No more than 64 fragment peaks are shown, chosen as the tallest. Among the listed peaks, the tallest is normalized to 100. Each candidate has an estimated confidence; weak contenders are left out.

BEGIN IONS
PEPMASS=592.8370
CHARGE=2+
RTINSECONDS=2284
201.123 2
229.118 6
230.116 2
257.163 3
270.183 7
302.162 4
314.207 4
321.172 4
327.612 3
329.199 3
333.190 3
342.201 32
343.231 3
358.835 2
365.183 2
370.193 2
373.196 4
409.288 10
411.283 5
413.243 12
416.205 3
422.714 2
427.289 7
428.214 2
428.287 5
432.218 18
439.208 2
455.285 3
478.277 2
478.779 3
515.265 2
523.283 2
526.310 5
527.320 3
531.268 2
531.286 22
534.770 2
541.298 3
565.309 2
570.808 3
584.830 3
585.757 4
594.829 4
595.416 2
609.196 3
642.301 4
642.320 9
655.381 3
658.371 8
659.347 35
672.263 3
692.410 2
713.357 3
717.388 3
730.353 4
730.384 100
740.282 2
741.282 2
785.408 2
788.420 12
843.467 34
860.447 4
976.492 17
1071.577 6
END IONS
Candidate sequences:
* LDLIAQVEQR, probability 99%
Modifications: none | Monoisotopic mass: 1183.6561 Da | Precursor error: +2.8 ppm | Intensity explained: 61% | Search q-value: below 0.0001 | From protein: SURF1-like protein (CCNA_01847, A0A0H3CAG2) | Location: 38-47 | Protein's organism: Caulobacter vibrioides
Marked peaks:
432.218 y3
531.286 y4
659.347 y5
730.384 y6
843.467 y7
478.779 y8^2
1071.577 y9
229.118 b2
342.201 b3
455.285 b4
642.320 y5-NH3
321.172 y5-H2O^2
713.357 y6-NH3
201.123 a2
314.207 a3
427.289 a4
428.214 int AQVE

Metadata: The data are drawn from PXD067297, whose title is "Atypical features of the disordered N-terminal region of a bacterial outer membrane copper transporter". The sample was obtained from Caulobacter vibrioides NA1000. Sample details: strain: NA1000; medium: PYE. Protein digestion was performed with trypsin. The data come from timsTOF Pro.